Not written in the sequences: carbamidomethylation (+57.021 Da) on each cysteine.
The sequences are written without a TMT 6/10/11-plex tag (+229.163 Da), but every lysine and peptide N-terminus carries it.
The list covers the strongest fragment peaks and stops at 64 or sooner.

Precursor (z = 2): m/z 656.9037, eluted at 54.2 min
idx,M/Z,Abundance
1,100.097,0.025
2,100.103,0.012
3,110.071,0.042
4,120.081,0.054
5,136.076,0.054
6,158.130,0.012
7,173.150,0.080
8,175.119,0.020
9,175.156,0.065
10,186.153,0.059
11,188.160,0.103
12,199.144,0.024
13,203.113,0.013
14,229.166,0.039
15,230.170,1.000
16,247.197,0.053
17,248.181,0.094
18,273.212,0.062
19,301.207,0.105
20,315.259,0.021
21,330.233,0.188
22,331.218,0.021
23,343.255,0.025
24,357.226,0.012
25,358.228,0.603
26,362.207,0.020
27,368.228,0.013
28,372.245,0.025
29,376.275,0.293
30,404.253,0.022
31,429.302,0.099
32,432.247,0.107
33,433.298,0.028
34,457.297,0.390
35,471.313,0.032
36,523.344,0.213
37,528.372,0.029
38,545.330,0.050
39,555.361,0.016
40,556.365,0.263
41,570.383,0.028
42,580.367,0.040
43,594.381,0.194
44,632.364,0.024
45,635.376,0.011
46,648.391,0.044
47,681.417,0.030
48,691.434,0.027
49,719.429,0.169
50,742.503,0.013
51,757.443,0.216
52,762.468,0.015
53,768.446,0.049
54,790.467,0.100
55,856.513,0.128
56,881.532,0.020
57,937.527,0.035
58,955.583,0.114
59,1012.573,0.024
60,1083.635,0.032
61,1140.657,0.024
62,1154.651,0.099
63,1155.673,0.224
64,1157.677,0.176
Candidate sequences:
  QVVYAFK	99%
Modified residues: only the fixed ones
Chemical formula: C58[13C]8H103N11[15N]2O14
Calculated monoisotopic mass: 1311.7957 Da
Backbone bonds with an ion: 6 of 6
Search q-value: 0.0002
Organism: Oreochromis niloticus
Peak labels: 120.081 Imm-F; 136.076 Imm-Y; 199.144 internal VV; 230.170 intact tag; 330.233 a1; 358.228 b1; 362.207 internal VVY; 376.275 y1; 429.302 a2; 457.297 b2; 523.344 y2; 528.372 a3; 556.365 b3; 594.381 y3; 648.391 precursor-NH3 2+; 691.434 a4; 719.429 b4; 757.443 y4; 762.468 a5; 790.467 b5; 856.513 y5; 937.527 b6; 955.583 y6

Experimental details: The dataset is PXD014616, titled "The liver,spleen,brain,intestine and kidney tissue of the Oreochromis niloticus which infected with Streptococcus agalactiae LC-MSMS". Species: Oreochromis niloticus niloticus. Protease: trypsin. The instrument was Q Exactive, and the fragmentation method was HCD.